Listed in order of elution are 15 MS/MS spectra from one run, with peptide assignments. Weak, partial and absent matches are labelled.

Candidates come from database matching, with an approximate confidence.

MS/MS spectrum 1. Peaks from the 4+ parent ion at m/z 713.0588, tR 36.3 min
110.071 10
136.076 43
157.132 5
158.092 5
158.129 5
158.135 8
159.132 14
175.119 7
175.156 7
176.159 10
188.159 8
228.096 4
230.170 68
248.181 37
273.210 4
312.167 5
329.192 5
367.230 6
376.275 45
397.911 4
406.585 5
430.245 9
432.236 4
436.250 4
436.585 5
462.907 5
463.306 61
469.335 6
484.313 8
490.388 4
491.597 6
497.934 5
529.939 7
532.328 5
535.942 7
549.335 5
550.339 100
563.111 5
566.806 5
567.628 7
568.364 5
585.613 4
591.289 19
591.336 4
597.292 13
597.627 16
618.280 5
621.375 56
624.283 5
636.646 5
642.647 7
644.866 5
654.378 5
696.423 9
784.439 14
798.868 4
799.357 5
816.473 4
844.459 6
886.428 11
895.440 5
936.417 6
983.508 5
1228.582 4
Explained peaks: 110.071 immonium H | 136.076 immonium Y | 230.170 intact tag | 367.230 b(1) | 376.275 y(1) | 436.250 b(2)-H2O | 462.907 b(7)^3 | 463.306 y(2) | 484.313 b(4)^2 | 532.328 y(3)-H2O | 550.339 y(3) | 621.375 y(4) | 644.866 b(7)-H3PO4^2 | 784.439 y(5)
Peptide candidates:
- (tmt)-HSK(tmt)RS(ph)HDS(ph)DDS(ph)DYASSK(tmt): weak, 60%
- (tmt)-HS(ph)K(tmt)RSHDS(ph)DDS(ph)DYASSK(tmt): very weak, 25%

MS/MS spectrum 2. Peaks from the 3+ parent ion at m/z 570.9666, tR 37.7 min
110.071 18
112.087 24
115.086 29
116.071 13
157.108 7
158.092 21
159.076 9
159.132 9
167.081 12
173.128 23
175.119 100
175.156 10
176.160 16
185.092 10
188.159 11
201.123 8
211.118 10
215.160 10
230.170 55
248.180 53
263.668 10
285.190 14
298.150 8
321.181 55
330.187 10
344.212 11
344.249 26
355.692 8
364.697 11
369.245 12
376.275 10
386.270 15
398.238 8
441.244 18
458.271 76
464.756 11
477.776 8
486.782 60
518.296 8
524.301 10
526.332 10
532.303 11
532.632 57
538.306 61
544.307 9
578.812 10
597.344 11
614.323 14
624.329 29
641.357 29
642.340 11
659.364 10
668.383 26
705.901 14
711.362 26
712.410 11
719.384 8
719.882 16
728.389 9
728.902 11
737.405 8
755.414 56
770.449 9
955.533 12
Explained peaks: 112.087 immonium R-NH3 | 157.108 y(1)-H2O | 158.092 y(1)-NH3 | 159.076 int SA | 167.081 int PS-H2O | 173.128 int SL-CO | 175.119 y(1) | 185.092 int PS | 201.123 int SL | 230.170 intact tag | 263.668 b(3)-H3PO4^2 | 321.181 b(4)-H3PO4^2 | 364.697 b(5)-H3PO4^2 | 386.270 b(1) | 441.244 y(4)-NH3 | 458.271 y(4) | 464.756 b(7)-H3PO4^2 | 477.776 y(9)-H2O^2 | 486.782 y(9)^2 | 526.332 b(3)-H3PO4 | 538.306 parent-H3PO4^3 | 578.812 y(11)-H3PO4^2 | 597.344 y(5)-NH3 | 614.323 y(12)-H3PO4^2 | 641.357 b(4)-H3PO4 | 668.383 y(6)-NH3 | 728.389 b(5)-H3PO4 | 755.414 y(7)-NH3 | 955.533 y(9)-NH3
Peptide candidates:
- (tmt)-RAS(ph)DSLSARPSVR: moderate, 80%
- (tmt)-RASDS(ph)LSARPSVR: very weak, 20%

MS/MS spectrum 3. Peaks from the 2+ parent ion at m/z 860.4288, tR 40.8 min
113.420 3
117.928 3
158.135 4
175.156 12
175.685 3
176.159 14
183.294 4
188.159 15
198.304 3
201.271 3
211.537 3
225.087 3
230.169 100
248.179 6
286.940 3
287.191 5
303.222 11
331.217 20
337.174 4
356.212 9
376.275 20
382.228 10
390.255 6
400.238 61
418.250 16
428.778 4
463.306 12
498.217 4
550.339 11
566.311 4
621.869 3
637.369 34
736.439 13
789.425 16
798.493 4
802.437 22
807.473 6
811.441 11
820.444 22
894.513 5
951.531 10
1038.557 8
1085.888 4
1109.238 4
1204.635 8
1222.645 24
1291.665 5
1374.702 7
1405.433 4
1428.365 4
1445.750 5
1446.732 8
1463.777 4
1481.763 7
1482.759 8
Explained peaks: 230.169 intact tag | 303.222 a(1) | 331.217 b(1) | 376.275 y(1) | 400.238 b(2)-H3PO4 | 463.306 y(2) | 498.217 b(2) | 550.339 y(3) | 637.369 y(4) | 736.439 y(5) | 807.473 y(6) | 811.441 parent-H3PO4^2 | 894.513 y(7) | 951.531 y(8) | 1038.557 y(9) | 1204.635 y(11)-H2O | 1222.645 y(11) | 1291.665 y(12)-H3PO4
Peptide candidates:
- (tmt)-TS(ph)PSSGSAVSSSK(tmt): strong, 90%
- (tmt)-TSPS(ph)SGSAVSSSK(tmt): very weak, 10%
Share of listed intensity explained: 58%

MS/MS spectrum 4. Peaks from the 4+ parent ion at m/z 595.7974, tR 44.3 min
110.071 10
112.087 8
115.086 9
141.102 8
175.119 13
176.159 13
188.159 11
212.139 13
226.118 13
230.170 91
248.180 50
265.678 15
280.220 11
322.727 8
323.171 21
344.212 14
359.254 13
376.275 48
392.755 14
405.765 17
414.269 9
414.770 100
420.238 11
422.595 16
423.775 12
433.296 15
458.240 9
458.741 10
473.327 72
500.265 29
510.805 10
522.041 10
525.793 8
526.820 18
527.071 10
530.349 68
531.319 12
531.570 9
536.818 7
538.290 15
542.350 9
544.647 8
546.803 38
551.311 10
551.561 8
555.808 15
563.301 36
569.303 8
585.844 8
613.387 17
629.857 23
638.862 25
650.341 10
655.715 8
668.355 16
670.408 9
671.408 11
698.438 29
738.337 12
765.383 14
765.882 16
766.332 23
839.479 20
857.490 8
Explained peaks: 112.087 immonium R-NH3 | 230.170 intact tag | 322.727 b(2)^2 | 359.254 y(1)-NH3 | 376.275 y(1) | 414.770 b(4)-H3PO4^2 | 420.238 y(6)-H3PO4^2 | 473.327 y(2) | 542.350 y(3)-H3PO4 | 613.387 y(4)-H3PO4 | 629.857 b(7)-H2O^2 | 638.862 b(7)^2 | 839.479 y(6)-H3PO4
Peptide candidates:
- (tmt)-K(tmt)GTT(ph)PPRS(ph)PEAS(ph)PK(tmt): moderate, 70%
- (tmt)-K(tmt)GT(ph)TPPRS(ph)PEAS(ph)PK(tmt): very weak, 10%

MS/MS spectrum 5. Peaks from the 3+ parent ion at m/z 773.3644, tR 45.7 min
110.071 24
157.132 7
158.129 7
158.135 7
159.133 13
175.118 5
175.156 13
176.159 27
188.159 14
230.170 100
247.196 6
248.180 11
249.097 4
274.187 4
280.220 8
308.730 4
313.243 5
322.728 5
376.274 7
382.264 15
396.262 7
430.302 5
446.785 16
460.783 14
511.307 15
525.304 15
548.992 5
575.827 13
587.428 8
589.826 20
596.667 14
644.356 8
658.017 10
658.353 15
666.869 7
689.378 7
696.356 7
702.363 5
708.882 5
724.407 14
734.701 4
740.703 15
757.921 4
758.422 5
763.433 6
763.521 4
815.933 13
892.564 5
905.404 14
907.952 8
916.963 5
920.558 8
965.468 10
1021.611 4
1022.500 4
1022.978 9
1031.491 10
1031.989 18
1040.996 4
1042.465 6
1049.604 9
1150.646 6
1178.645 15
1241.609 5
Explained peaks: -
Peptide candidates: no peptide assigned

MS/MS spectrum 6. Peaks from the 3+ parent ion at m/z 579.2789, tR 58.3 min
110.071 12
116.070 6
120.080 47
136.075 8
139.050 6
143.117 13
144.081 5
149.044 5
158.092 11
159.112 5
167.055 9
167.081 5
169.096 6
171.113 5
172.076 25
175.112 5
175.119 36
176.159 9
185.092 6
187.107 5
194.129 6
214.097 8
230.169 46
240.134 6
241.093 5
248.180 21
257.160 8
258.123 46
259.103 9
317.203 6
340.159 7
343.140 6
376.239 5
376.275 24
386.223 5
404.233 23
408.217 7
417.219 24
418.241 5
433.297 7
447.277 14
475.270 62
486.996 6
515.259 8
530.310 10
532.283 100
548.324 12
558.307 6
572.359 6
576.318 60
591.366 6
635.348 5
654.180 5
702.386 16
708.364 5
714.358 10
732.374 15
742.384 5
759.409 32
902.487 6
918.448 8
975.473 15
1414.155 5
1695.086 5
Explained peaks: 120.080 immonium F | 143.117 int GL-CO | 158.092 y(1)-NH3 | 159.112 int SV-CO | 169.096 int SV-H2O | 171.113 int GL | 175.119 y(1) | 187.107 int SV | 230.169 intact tag | 257.160 y(2)-NH3 | 259.103 int GGGS | 317.203 b(1) | 376.239 a(2) | 386.223 b(2)-H2O | 404.233 b(2) | 418.241 y(4) | 447.277 a(3) | 475.270 b(3) | 515.259 y(6)-NH3 | 532.283 y(6) | 548.324 a(4) | 558.307 b(4)-H2O | 576.318 b(4) | 702.386 y(8) | 732.374 b(6)-H3PO4 | 742.384 y(9)-NH3 | 759.409 y(9)
Peptide candidates:
- (tmt)-SSATS(ph)SFGGLGGGSVR: weak, 50%
- (tmt)-SSATSS(ph)FGGLGGGSVR: weak, 50%

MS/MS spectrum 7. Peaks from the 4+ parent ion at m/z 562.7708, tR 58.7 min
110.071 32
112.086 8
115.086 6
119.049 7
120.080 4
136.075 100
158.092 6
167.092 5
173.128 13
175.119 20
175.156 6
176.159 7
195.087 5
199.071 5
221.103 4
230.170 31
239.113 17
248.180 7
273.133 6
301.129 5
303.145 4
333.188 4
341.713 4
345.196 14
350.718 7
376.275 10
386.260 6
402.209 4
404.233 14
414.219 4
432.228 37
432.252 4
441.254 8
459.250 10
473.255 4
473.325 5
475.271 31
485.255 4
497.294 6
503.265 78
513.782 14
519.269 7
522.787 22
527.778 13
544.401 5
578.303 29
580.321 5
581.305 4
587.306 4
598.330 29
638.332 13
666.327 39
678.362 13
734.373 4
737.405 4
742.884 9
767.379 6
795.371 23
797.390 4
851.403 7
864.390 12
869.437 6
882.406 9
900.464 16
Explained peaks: 110.071 immonium H | 112.086 immonium R-NH3 | 136.075 immonium Y | 158.092 y(1)-NH3 | 175.119 y(1) | 221.103 int TH-H2O | 230.170 intact tag | 239.113 int TH | 273.133 int HY-CO | 301.129 int HY | 333.188 y(3) | 345.196 b(1) | 402.209 y(4)-H3PO4 | 404.233 a(2) | 414.219 b(2)-H2O | 432.228 b(2) | 459.250 y(8)-H3PO4^2 | 475.271 a(3) | 485.255 b(3)-H2O | 503.265 b(3) | 527.778 y(9)-H3PO4^2 | 578.303 y(10)-H3PO4^2 | 598.330 y(6)-H3PO4 | 638.332 a(4) | 666.327 b(4) | 678.362 y(12)-H3PO4^2 | 767.379 b(11)-H2O^2 | 864.390 b(6)-NH3
Peptide candidates:
- (tmt)-DSAYQSITHYRPVS(ph)ASR with an M+1 precursor: weak, 40%

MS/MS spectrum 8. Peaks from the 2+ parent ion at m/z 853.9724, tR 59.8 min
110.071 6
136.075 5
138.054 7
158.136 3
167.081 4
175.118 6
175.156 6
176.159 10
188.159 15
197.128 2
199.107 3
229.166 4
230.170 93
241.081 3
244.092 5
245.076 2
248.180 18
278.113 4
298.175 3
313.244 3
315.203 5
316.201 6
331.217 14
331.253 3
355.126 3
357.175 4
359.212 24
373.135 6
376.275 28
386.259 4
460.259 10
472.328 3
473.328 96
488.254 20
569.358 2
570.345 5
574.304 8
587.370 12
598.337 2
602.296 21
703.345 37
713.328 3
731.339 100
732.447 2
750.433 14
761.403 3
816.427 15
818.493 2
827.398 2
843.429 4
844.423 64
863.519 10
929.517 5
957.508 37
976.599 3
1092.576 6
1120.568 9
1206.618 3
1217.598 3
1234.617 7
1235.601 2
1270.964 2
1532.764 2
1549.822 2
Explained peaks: 136.075 immonium Y | 230.170 intact tag | 244.092 int EN | 278.113 int YN | 331.217 a(1) | 355.126 int ENE-H2O | 357.175 int NEI | 359.212 b(1) | 373.135 int ENE | 376.275 y(1) | 460.259 a(2) | 473.328 y(2) | 488.254 b(2) | 569.358 y(3)-H2O | 570.345 y(3)-NH3 | 574.304 a(3) | 587.370 y(3) | 602.296 b(3) | 703.345 a(4) | 713.328 b(4)-H2O | 731.339 b(4) | 750.433 y(4) | 816.427 a(5) | 827.398 b(5)-NH3 | 844.423 b(5) | 863.519 y(5) | 929.517 a(6) | 957.508 b(6) | 976.599 y(6) | 1092.576 a(7) | 1120.568 b(7) | 1206.618 a(8) | 1234.617 b(8)
Peptide candidates:
- (tmt)-EENEIIYNPK(tmt): very strong, 99%
Share of listed intensity explained: 83%

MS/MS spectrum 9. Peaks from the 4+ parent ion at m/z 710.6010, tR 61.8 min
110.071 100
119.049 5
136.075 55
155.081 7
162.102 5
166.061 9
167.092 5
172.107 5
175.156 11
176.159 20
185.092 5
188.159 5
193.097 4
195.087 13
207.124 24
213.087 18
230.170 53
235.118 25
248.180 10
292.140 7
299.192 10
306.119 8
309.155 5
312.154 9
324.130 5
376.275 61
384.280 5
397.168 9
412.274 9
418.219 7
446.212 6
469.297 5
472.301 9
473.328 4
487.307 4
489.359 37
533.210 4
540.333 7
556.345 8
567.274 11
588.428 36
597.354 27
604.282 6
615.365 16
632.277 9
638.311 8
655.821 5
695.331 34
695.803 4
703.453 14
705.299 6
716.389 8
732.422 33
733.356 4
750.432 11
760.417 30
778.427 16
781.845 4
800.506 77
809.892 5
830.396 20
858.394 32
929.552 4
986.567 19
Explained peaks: 110.071 immonium H | 136.075 immonium Y | 155.081 int PG | 167.092 int HG-CO | 185.092 int SP | 195.087 int HG | 207.124 int PH-CO | 213.087 int PD | 230.170 intact tag | 235.118 int PH | 292.140 int PHG | 306.119 int HGE-H2O | 309.155 int PGPG | 312.154 int PDV | 324.130 int HGE | 376.275 y(1) | 397.168 b(1) | 412.274 b(2)-H3PO4 | 446.212 int PGPGH | 469.297 b(3)-H3PO4 | 489.359 y(2) | 540.333 b(4)-H3PO4 | 567.274 b(3) | 588.428 y(3) | 597.354 b(5)-H3PO4 | 638.311 b(4) | 695.331 b(5) | 695.803 b(12)-NH3^2 | 703.453 y(4) | 716.389 y(12)^2 | 760.417 b(6)-H3PO4 | 800.506 y(5) | 830.396 a(6) | 858.394 b(6) | 929.552 y(6) | 986.567 y(7)
Peptide candidates:
- (tmt)-S(ph)LGAGYPHGNGSPGPGHGEPDVLK(tmt) with an M+1 precursor: very strong, 99%
Share of listed intensity explained: 77%

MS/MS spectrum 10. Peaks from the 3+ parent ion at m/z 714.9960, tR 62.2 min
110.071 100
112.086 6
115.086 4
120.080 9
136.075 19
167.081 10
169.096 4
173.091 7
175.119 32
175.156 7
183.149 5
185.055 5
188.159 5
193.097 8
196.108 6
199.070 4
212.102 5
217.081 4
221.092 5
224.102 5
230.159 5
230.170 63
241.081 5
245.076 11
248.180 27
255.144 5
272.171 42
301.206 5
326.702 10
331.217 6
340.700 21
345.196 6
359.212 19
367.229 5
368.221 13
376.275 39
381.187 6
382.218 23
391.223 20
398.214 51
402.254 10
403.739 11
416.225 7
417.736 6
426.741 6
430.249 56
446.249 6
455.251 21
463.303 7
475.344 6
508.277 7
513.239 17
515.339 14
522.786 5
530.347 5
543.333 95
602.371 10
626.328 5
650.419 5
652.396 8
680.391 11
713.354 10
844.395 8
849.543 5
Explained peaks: 110.071 immonium H | 112.086 immonium R-NH3 | 136.075 immonium Y | 173.091 int TA | 175.119 y(1) | 230.170 intact tag | 255.144 y(2)-NH3 | 272.171 y(2) | 331.217 a(1) | 340.700 b(4)^2 | 359.212 b(1) | 382.218 b(5)-H2O^2 | 391.223 b(5)^2 | 398.214 y(4)-H2O | 402.254 a(2) | 416.225 y(4) | 417.736 b(6)-H2O^2 | 426.741 b(6)^2 | 430.249 b(2) | 446.249 b(7)-H2O^2 | 455.251 b(7)^2 | 513.239 y(5)-NH3 | 515.339 a(3) | 543.333 b(3) | 626.328 y(6)-NH3 | 652.396 a(4) | 680.391 b(4) | 713.354 y(7)-NH3 | 844.395 y(8)-NH3
Peptide candidates:
- (tmt)-EALHTAGY(ph)EMSLNGSPR with an M+1 precursor: weak, 60%
- (tmt)-EALHTAGY(ph)EMSLN(deam)GSPR: very weak, 25%
- (tmt)-EALHT(ph)AGYEMSLNGSPR with an M+1 precursor: very weak, 5%

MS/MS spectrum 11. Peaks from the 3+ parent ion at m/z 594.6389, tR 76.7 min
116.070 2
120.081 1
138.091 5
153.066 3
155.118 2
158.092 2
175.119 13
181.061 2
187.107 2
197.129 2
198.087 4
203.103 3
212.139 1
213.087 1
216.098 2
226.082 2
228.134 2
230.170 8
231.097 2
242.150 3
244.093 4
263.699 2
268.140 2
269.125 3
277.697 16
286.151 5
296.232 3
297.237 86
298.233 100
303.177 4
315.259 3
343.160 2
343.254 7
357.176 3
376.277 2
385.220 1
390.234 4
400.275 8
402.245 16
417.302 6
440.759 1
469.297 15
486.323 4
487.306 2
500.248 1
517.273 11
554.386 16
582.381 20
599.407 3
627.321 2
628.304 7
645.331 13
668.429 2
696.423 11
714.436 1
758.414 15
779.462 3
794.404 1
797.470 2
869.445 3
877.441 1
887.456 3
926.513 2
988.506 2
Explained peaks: 158.092 y(1)-NH3 | 175.119 y(1) | 230.170 intact tag | 286.151 y(2)-NH3 | 303.177 y(2) | 315.259 a(1) | 343.160 int QDV | 343.254 b(1) | 357.176 int LQD | 385.220 y(3)-NH3 | 400.275 b(2) | 402.245 y(3) | 469.297 b(3)-H3PO4 | 500.248 y(4)-NH3 | 517.273 y(4) | 582.381 b(4)-H3PO4 | 627.321 y(5)-H2O | 628.304 y(5)-NH3 | 645.331 y(5) | 696.423 b(5)-H3PO4 | 758.414 y(6) | 794.404 b(5) | 797.470 b(6)-H3PO4 | 869.445 y(7)-H2O | 877.441 b(6)-H2O | 887.456 y(7) | 926.513 b(7)-H3PO4 | 988.506 y(8)
Peptide candidates:
- (tmt)-LGS(ph)INTELQDVQR: very strong, 99%
Share of listed intensity explained: 38%

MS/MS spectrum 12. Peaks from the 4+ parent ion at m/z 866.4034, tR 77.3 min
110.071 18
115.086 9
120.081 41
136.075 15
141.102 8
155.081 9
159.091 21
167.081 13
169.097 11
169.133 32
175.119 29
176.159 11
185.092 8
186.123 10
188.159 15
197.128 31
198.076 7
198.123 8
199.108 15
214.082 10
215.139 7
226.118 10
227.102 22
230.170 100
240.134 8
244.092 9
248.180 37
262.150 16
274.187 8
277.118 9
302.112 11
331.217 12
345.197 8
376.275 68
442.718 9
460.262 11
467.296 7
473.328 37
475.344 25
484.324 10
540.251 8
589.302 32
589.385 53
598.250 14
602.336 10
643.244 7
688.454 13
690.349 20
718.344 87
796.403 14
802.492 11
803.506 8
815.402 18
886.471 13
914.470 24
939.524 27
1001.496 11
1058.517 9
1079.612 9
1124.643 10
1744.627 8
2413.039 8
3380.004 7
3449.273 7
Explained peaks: 120.081 immonium F | 159.091 immonium W | 230.170 intact tag | 331.217 b(1) | 376.275 y(1) | 460.262 b(2) | 475.344 y(2) | 589.302 b(3) | 589.385 y(3) | 688.454 y(4) | 690.349 a(4) | 718.344 b(4) | 802.492 y(5) | 815.402 b(5) | 886.471 a(6) | 914.470 b(6) | 1001.496 b(7) | 1058.517 b(8)
Peptide candidates:
- (tmt)-TEEEPVSGS(ph)SGSWDQSSQPVFENVNVK(tmt) with an M+1 precursor: very weak, 25%
- (tmt)-TEEEPVSGSS(ph)GSWDQSSQPVFENVNVK(tmt) with an M+1 precursor: very weak, 20%
- (tmt)-TEEEPVSGSSGS(ph)WDQSSQPVFENVNVK(tmt) with an M+1 precursor: very weak, 15%
- (tmt)-TEEEPVSGSSGSWDQS(ph)SQPVFENVNVK(tmt) with an M+1 precursor: very weak, 10%

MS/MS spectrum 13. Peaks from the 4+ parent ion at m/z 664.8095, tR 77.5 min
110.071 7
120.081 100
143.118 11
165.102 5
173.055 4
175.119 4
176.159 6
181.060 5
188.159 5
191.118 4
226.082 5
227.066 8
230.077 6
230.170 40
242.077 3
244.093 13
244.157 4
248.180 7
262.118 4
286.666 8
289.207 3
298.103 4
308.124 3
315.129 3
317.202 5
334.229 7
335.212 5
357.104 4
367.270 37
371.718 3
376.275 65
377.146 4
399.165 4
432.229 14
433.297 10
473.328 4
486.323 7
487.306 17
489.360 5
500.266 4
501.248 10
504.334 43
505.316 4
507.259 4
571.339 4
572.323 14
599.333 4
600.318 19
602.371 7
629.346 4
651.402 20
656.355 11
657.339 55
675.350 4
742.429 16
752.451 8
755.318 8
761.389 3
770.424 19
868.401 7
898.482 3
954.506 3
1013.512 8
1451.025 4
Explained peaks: 120.081 immonium F | 173.055 int DG | 230.077 int ND | 230.170 intact tag | 244.093 int QD | 244.157 y(2)-NH3^2 | 262.118 int FN | 289.207 a(1) | 315.129 int QDA | 317.202 b(1) | 376.275 y(1) | 377.146 int FND | 432.229 b(2) | 486.323 y(2)-H2O | 487.306 y(2)-NH3 | 501.248 b(3)-H2O | 504.334 y(2) | 600.318 b(4)-H2O | 651.402 y(3) | 657.339 b(5)-H2O | 675.350 b(5) | 752.451 y(4) | 770.424 b(6)-H2O | 898.482 b(7)-H2O | 954.506 y(6) | 1013.512 b(8)-H2O
Peptide candidates:
- (tmt)-SN(deam)SVGIQDAFNDGS(ph)DSTFQK(tmt): strong, 90%
Share of listed intensity explained: 65%

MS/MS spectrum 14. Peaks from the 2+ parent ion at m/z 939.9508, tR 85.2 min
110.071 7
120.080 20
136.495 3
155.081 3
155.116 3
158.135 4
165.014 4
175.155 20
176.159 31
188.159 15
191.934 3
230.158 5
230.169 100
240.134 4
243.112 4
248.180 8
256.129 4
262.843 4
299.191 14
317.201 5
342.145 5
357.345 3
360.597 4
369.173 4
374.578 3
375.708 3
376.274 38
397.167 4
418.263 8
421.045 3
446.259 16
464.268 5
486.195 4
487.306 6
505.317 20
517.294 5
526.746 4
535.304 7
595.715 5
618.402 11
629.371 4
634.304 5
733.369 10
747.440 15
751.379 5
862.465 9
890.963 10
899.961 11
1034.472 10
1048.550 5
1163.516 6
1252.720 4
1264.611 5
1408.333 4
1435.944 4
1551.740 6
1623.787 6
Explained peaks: 120.080 immonium F | 230.169 intact tag | 317.201 b(1) | 376.274 y(1) | 446.259 b(2)-H2O | 464.268 b(2) | 487.306 y(2)-H2O | 505.317 y(2) | 517.294 b(3)-H2O | 535.304 b(3) | 618.402 y(3) | 733.369 b(5)-H3PO4 | 747.440 y(4) | 862.465 y(5) | 890.963 parent-H3PO4^2 | 1034.472 b(7)-H3PO4 | 1048.550 y(6) | 1163.516 b(8)-H3PO4
Peptide candidates:
- (tmt)-SFAS(ph)EWDEIEK(tmt): moderate, 65%
- (tmt)-S(ph)FASEWDEIEK(tmt): very weak, 35%

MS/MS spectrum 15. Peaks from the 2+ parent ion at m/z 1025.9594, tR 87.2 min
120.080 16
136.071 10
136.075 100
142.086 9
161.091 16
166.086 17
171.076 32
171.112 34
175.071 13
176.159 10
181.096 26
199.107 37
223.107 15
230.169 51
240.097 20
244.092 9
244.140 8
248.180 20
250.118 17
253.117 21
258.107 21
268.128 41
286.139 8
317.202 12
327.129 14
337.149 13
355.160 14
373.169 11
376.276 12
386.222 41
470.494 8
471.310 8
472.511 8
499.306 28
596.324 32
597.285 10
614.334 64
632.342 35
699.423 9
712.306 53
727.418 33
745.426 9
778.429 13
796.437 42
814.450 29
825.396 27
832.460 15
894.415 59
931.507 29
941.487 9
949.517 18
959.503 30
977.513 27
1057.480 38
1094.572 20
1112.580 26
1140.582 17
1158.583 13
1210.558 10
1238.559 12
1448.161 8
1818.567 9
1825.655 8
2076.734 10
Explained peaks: 120.080 immonium F | 136.075 immonium Y | 166.086 y(1) | 171.112 int PT-CO | 175.071 int SS | 181.096 int PT-H2O | 199.107 int PT | 230.169 intact tag | 253.117 y(2) | 268.128 int PTS-H2O | 286.139 int PTS | 317.202 b(1) | 373.169 int PTSS | 386.222 b(2)-H3PO4 | 499.306 b(3)-H3PO4 | 597.285 b(3) | 614.334 b(4)-H3PO4 | 712.306 b(4) | 727.418 b(5)-H3PO4 | 814.450 b(6)-H3PO4 | 825.396 b(5) | 894.415 b(6)-H2O | 977.513 b(7)-H3PO4 | 1057.480 b(7)-H2O | 1140.582 b(8)-H3PO4 | 1210.558 a(8) | 1238.559 b(8)
Peptide candidates:
- (tmt)-SS(ph)LDLSYYPTSSSTSF: very strong, 98%
Share of listed intensity explained: 58%

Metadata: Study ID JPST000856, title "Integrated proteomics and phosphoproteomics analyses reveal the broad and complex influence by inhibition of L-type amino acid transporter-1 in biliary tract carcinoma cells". Sampled organism(s): Homo sapiens. The sample: strain: KKU-213; material: biliary tract cancer cells; extract: IMAC phosphopeptide enrichment. Digestion of the proteins employed trypsin. Spectra from Q Exactive.